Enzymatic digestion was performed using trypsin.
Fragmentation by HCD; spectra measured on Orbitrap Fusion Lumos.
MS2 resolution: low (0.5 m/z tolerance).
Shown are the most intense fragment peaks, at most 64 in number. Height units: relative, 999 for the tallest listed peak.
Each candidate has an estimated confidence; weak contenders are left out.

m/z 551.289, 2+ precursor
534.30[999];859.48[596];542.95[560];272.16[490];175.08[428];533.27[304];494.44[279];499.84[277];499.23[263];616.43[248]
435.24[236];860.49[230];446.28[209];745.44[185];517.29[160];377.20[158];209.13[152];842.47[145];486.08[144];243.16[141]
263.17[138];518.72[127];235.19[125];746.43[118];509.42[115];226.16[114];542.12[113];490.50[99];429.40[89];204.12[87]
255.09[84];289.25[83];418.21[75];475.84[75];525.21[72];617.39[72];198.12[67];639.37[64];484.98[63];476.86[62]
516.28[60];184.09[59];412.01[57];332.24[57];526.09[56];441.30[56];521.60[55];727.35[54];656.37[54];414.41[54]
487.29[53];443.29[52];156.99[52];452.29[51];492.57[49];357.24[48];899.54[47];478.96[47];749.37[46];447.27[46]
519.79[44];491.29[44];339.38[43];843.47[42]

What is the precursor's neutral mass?
From (m/z − 1.00728) × 2 we get 1100.563 Da.

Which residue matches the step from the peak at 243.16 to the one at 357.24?
The interval measures 114.08 and matches asparagine (N), residue mass 114.04.

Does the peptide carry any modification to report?
Nope.

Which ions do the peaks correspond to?
y2+ +GK (204.12); y3+ +Q (332.24); y4+ +N (446.28); y6+ +GI (616.43); y7+ +E (745.44); y8+ +N (859.48); y9++ +K (494.44); b2+ +NK (243.16); b3+ +N (357.24); b5++ +EG (272.16); b6+ +I (656.37); y7-H2O+ (727.35); y8-NH3+ (842.47); b2-NH3+ (226.16); b5-H2O+ (525.21); b6-NH3+ (639.37); parent-H2O++ (542.12); y4+ iso1 (447.27); y6+ iso1 (617.39); y8-NH3+ iso1 (843.47); y8+ iso1 (860.49)

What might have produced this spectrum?
NKNEGINQGK, 90%